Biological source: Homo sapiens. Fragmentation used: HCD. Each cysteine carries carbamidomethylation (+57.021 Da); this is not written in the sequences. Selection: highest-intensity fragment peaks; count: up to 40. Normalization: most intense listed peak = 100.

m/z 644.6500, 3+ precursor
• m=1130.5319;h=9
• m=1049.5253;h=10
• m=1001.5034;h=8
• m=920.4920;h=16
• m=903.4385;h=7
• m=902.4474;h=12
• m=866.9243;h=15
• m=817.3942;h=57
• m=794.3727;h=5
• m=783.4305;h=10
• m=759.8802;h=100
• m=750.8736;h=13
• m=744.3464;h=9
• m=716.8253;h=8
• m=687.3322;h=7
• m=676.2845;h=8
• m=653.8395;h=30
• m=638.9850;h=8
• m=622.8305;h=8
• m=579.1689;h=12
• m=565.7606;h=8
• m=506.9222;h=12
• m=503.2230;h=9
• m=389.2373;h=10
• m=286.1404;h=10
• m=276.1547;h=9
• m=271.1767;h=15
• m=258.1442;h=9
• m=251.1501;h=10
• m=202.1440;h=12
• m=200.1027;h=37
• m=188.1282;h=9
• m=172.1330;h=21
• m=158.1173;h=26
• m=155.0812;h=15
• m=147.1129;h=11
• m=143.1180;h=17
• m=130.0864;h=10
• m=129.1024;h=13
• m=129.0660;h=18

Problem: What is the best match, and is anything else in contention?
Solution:
1. GAAVDPDSGLEHSAHVLEK (confident, 99%)

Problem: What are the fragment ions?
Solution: 129.0660 b2; 129.1024 y1-H2O; 130.0864 y1-NH3; 147.1129 y1; 200.1027 b3; 258.1442 y2-H2O; 276.1547 y2; 286.1404 internal AVD; 389.2373 y3; 638.9850 prec-NH3³⁺; 653.8395 y12²⁺; 750.8736 y14-H2O²⁺; 759.8802 y14²⁺; 783.4305 y7; 817.3942 y15²⁺; 866.9243 y16²⁺; 902.4474 y17²⁺; 920.4920 y8; 1049.5253 y9